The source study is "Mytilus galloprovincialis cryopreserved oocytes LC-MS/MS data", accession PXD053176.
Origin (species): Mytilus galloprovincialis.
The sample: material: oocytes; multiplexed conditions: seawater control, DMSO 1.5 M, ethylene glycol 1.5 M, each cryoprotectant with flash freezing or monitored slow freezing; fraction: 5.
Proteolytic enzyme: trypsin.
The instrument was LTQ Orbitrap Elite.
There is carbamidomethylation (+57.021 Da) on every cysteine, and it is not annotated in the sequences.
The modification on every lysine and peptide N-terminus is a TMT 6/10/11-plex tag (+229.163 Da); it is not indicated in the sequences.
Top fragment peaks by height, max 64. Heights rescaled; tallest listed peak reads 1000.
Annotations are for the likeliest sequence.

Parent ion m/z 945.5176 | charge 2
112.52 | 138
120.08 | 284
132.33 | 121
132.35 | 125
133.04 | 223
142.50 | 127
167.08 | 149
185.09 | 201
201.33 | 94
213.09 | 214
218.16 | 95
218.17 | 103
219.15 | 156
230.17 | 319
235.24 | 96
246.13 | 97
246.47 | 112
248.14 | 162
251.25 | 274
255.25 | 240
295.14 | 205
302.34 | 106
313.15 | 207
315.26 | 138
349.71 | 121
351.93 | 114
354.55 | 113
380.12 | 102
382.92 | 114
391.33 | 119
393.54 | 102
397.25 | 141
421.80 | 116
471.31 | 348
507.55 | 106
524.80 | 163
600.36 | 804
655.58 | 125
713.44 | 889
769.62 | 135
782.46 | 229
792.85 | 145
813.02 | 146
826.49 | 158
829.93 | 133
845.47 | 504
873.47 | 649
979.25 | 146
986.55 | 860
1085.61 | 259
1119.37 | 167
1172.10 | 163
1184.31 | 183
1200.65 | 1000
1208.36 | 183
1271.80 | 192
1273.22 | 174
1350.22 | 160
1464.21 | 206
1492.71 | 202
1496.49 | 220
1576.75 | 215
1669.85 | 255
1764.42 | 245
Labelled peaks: b2 = 471.31, b3 = 600.36, b4 = 713.44, b5 = 873.47, b6 = 986.55, b8 = 1200.65, a1 = 315.26, a5 = 845.47, int. PSQ-H2O = 295.14, int. PSQ = 313.15, imm F = 120.08, imm C(cam) = 133.04, whole tag = 230.17
Candidate sequences:
* LQELCLVDPSQFVI 99%
Modified residues: only the fixed ones
Chemical formula: C83[13C]4H141N18[15N]O25S
Theoretical neutral mass: 1889.0171 Da
Precursor error: +1.9 ppm
Intensity explained: 45%
Organism: Mytilus galloprovincialis
Order not shown by the fragments: L1-Q2, V7-D8, P9-I14